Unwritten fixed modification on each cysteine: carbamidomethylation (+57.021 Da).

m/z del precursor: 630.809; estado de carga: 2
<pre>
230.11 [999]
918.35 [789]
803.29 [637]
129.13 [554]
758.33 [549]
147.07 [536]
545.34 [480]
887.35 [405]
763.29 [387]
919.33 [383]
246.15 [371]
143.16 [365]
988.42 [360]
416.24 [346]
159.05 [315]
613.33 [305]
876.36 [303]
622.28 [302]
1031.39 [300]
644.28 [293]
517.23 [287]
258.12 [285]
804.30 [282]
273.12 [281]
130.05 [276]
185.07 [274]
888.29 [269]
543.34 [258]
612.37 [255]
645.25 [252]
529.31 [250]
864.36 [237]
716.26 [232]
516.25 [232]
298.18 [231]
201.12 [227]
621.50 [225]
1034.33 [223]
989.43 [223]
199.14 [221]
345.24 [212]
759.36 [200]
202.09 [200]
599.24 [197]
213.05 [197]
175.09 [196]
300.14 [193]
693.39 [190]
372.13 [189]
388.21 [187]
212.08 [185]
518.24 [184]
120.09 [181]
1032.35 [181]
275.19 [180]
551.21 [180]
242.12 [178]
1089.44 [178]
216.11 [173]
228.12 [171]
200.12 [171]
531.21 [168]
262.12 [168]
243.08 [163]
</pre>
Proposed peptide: DNLDSAQEIQK
Confidence: very high, 99%
PTMs: none
Chemical formula: C51H85N15O22
Intensity explained: 39%
Source protein: Spectrin alpha chain (A0A913XIN2)
Location: 1174-1184
Species: Exaiptasia diaphana
Measured neutral mass: 1259.603 Da
Explained peaks:
<pre>
230.11 [999] "b2"
918.35 [789] "y8"
803.29 [637] "y7"
129.13 [554] "y1-H2O"
758.33 [549] "unassigned"
147.07 [536] "y1"
545.34 [480] "b5"
887.35 [405] "unassigned"
763.29 [387] "unassigned"
919.33 [383] "y8 isotope"
246.15 [371] "unassigned"
143.16 [365] "unassigned"
988.42 [360] "unassigned"
416.24 [346] "unassigned"
159.05 [315] "unassigned"
613.33 [305] "unassigned"
876.36 [303] "unassigned"
622.28 [302] "unassigned"
1031.39 [300] "y9"
644.28 [293] "unassigned"
517.23 [287] "y4"
258.12 [285] "y2-NH3"
804.30 [282] "y7 isotope"
273.12 [281] "unassigned"
130.05 [276] "unassigned"
185.07 [274] "unassigned"
888.29 [269] "unassigned"
543.34 [258] "unassigned"
612.37 [255] "unassigned"
645.25 [252] "unassigned"
529.31 [250] "unassigned"
864.36 [237] "unassigned"
716.26 [232] "y6"
516.25 [232] "y9++"
298.18 [231] "unassigned"
201.12 [227] "unassigned"
621.50 [225] "unassigned"
1034.33 [223] "unassigned"
989.43 [223] "unassigned"
199.14 [221] "unassigned"
345.24 [212] "unassigned"
759.36 [200] "unassigned"
202.09 [200] "unassigned"
599.24 [197] "b6-NH3"
213.05 [197] "b2-NH3"
175.09 [196] "unassigned"
300.14 [193] "unassigned"
693.39 [190] "unassigned"
372.13 [189] "unassigned"
388.21 [187] "y3"
212.08 [185] "b2-H2O"
518.24 [184] "unassigned"
120.09 [181] "unassigned"
1032.35 [181] "y9 isotope"
275.19 [180] "y2"
551.21 [180] "unassigned"
242.12 [178] "unassigned"
1089.44 [178] "unassigned"
216.11 [173] "unassigned"
228.12 [171] "unassigned"
200.12 [171] "unassigned"
531.21 [168] "unassigned"
262.12 [168] "unassigned"
243.08 [163] "unassigned"
</pre>

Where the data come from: Sampled organism(s): Exaiptasia diaphana. Recorded for this sample: material: host tissue fraction (symbionts removed). Proteolysis was carried out with trypsin. Spectra from Orbitrap Fusion Lumos, fragmentation method HCD. Fragments were measured at unit resolution, so match them within 0.5 m/z.